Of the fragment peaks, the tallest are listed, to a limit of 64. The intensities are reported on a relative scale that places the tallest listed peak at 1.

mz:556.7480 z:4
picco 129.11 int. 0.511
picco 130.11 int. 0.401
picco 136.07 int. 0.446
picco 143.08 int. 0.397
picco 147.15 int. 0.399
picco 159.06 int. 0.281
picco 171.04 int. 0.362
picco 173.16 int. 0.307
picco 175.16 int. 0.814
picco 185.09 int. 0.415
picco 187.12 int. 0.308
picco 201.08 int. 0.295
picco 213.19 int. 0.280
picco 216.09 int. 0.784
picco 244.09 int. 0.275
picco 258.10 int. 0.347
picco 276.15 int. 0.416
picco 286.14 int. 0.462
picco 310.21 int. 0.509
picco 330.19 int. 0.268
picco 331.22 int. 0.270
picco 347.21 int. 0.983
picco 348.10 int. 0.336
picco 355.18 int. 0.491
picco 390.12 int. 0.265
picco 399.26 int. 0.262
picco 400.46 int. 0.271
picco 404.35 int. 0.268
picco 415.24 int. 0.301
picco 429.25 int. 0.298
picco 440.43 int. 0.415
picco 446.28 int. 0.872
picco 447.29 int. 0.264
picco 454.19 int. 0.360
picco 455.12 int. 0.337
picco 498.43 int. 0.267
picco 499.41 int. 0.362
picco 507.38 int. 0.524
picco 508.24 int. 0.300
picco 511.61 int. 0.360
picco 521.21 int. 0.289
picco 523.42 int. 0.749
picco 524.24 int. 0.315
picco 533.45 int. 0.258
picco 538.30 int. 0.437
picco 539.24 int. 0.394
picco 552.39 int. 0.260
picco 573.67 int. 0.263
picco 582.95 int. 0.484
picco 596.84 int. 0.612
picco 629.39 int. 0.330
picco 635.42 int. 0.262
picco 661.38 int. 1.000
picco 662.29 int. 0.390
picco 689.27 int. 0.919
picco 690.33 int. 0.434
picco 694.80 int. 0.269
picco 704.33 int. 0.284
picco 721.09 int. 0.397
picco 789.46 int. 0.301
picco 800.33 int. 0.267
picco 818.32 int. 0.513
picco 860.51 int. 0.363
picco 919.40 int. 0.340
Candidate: VADPDHDHTGFLTEY[Phospho]VATR
Confidence: 95%
Elemental formula: C94H139N26O35P
Calculated mass: 2222.9634 Da
Error: -0.2 ppm
Peak annotations: a2 143.08; b2 171.04; y1 175.16; a3 258.10; y2 276.15; b3 286.14; y3-NH3 or b9³⁺ 330.19; y3 347.21; y4-NH3 429.25; y4 446.28; y4 iso1 447.29; b10²⁺ 523.42; precursor-H2O⁴⁺ 552.39; b11²⁺ 596.84; b6 635.42; y5 689.27; y5 iso1 690.33; b13-H2O²⁺ 694.80; y6-H2O 800.33; y6 818.32; y7 919.40

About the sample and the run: Origin (species): Mus musculus. Source instrument: Orbitrap Fusion Lumos. Fragment masses are of low resolution, good to about 0.5 m/z.